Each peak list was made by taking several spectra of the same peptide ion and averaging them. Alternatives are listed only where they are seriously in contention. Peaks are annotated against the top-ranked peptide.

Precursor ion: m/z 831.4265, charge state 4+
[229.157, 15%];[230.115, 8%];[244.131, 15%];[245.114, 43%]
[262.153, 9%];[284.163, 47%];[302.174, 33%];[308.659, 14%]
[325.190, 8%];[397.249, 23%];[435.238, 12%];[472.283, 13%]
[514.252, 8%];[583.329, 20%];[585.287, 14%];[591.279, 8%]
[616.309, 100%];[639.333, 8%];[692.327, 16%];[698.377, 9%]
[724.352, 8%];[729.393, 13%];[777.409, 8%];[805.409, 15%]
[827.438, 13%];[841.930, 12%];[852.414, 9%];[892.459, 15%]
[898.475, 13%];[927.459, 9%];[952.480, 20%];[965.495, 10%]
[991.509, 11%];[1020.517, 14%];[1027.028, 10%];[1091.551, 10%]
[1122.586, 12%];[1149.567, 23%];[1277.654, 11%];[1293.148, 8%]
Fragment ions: 262.153 = y2; 616.309 = y5; 308.659 = y5 2+; 729.393 = y6; 892.459 = y7; 1020.517 = y8; 1149.567 = y9; 1277.654 = y10; 639.333 = y10 2+; 777.409 = y12 2+; 841.930 = y13 2+; 898.475 = y14 2+; 991.509 = y15 2+; 1027.028 = y16 2+; 1091.551 = y17 2+; 302.174 = b3; 284.163 = b3-H2O; 397.249 = b4-H2O
Possible sequences:
- SITIPDISSNLEAWIEYLKEQYIPQESR 99%
Mods: none
Elemental formula: C150H232N36O49
Calculated monoisotopic mass: 3321.6769 Da
Share of listed intensity explained: 56%
Residues whose order the peaks leave open: S1-T3, I4-L11, Y17-L18, P24-E26, S27-R28

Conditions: The sample was obtained from Escherichia coli. The method of fragmentation was HCD.